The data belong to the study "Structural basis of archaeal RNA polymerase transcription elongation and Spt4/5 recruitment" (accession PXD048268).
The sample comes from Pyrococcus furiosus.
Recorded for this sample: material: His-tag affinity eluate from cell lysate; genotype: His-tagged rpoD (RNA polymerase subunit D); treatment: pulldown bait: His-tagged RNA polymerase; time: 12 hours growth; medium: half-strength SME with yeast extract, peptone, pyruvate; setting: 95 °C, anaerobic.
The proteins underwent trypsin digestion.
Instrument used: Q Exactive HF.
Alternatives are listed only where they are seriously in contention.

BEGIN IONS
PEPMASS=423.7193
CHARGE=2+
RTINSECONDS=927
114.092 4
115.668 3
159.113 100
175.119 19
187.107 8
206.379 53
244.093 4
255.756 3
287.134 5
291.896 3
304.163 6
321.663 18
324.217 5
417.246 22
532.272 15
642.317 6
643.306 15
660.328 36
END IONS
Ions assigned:
  175.119 y1
  304.163 y2
  417.246 y3
  532.272 y4
  660.328 y5
  187.107 b2
  287.134 y2-NH3
  642.317 y5-H2O
  643.306 y5-NH3
  321.663 y5-H2O^2
  159.113 a2
  244.093 internal-QD
Shortlist:
- SVQDIER (prob. 0.99)
Mods: none; Calculated monoisotopic mass: 845.4243 Da; Precursor error: -0.3 ppm; Backbone bonds with an ion: 5 of 6; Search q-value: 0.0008; Taxon: Pyrococcus furiosus; Neutral mass: 845.424 Da; Order taken from the database: S1-V2